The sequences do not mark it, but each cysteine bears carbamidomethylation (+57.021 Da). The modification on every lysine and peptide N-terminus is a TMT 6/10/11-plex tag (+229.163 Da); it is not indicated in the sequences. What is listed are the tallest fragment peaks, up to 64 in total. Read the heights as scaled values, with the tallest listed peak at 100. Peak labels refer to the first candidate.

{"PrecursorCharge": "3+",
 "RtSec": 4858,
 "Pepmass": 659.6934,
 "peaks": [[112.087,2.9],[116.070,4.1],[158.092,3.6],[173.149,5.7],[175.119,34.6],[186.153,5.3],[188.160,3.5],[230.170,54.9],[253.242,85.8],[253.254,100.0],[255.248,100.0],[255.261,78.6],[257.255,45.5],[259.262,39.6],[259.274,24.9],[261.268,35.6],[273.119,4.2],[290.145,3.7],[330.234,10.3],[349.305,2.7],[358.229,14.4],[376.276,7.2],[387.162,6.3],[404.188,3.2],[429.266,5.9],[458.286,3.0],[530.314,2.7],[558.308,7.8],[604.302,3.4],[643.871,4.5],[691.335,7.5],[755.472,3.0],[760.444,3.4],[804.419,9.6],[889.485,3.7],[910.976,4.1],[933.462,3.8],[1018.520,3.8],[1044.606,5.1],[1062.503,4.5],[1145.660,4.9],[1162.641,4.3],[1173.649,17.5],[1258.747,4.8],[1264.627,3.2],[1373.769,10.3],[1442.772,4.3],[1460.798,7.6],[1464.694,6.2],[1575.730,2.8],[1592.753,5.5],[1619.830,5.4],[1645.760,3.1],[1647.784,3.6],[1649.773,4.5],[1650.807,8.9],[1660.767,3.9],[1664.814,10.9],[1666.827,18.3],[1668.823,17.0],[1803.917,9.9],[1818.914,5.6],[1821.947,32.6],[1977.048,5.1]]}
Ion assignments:
112.087	immonium R-NH3
158.092	y1-NH3+
175.119	y1+
230.170	whole tag
273.119	y2-NH3+
290.145	y2+
330.234	a1+
358.229	b1+
387.162	y3-NH3+
404.188	y3+
429.266	b2+
458.286	b4++
530.314	a3+
558.308	b3+
604.302	y5+
643.871	b7++
691.335	y6+
804.419	y7+
933.462	y8+
1044.606	b5+
1062.503	y9+
1145.660	a6+
1173.649	b6+
1373.769	b8+
1460.798	b9+
1619.830	y12+
Possible identities:
1. QAEKEELSSLNDR | 99%
PTMs: only the fixed ones
Elemental formula: C77[13C]8H143N21[15N]2O30
Monoisotopic mass: 1976.0580 Da
Explained intensity: 25%
Source protein: Lamin B (MGAL_10B030651, A0A8B6EC67)
Residues: 48-60
Organism: Mytilus galloprovincialis
Precursor neutral mass: 1976.058 Da

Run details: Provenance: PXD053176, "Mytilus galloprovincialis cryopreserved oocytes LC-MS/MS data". Species: Mytilus galloprovincialis. Protein digestion was performed with trypsin. The measurements were made on LTQ Orbitrap Elite.